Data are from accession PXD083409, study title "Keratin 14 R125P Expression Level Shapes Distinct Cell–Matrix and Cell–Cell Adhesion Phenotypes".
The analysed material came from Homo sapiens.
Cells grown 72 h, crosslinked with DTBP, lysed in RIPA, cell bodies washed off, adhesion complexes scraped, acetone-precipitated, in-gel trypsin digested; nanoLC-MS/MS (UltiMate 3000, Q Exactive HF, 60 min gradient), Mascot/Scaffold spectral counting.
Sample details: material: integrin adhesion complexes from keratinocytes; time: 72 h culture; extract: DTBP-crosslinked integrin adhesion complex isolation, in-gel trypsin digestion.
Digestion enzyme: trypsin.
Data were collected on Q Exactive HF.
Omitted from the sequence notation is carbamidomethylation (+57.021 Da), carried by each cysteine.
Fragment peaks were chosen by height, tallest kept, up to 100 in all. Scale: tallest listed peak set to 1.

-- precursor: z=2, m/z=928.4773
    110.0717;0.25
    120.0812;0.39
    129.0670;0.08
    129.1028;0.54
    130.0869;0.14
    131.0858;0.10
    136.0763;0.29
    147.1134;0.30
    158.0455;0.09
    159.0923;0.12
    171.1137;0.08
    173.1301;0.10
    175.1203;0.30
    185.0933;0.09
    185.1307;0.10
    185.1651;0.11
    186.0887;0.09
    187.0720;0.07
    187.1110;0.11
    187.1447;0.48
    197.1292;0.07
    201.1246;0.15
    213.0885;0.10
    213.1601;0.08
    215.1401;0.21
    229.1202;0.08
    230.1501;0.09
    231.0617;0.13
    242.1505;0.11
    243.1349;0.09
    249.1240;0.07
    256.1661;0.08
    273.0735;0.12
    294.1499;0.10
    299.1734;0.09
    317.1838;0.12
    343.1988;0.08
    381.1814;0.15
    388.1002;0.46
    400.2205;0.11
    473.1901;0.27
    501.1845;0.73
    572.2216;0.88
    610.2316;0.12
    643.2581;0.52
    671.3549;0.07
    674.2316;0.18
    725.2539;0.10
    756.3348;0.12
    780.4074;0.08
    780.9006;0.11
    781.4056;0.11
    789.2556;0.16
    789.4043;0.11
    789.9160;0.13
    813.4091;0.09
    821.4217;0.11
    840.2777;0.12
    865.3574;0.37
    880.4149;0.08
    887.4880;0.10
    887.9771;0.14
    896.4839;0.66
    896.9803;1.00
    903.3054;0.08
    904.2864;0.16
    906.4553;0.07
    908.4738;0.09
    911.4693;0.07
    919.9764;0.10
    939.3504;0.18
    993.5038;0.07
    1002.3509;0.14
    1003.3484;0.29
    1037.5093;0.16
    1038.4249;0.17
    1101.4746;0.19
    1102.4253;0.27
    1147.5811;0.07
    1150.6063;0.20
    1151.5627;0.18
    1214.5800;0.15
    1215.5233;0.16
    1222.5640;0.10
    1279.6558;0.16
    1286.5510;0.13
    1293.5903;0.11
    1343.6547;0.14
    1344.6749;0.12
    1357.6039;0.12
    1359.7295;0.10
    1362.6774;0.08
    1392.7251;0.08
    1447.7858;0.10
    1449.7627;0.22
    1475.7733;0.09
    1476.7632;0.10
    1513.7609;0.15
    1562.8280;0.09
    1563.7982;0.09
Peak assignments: y1 at 147.1134, y2 at 294.1499, y3 at 381.1814, y11 at 1343.6547, y13 at 1513.7609, y14^2 at 821.4217, b2 at 215.1401, b3 at 343.1988, b4 at 400.2205, b8 at 906.4553, b13 at 1475.7733, y1-H2O at 129.1028, y1-NH3 at 130.0869, y2-CH4SO at 230.1501, y3-CH4SO at 317.1838, y11-CH4SO at 1279.6558, y13-CH4SO at 1449.7627, b2-H2O at 197.1292, b12-H2O at 1344.6749, a2 at 187.1447, a13 at 1447.7858, precursor-CH4SO^2 at 896.4839, precursor-NH3^2 at 919.9764, precursor-CH4SO^2 iso1 at 896.9803
Assignment: TLQGLEIELQSQLSM(+15.99)K with a sodium ion in place of a proton (+21.982 Da) (unlocalised), weak; alternatively TIQGLEIELQSQLSM(+15.99)K and a sodium ion in place of a proton (+21.982 Da), position not fixed by the fragments, very weak
Observed mass: 1854.940 Da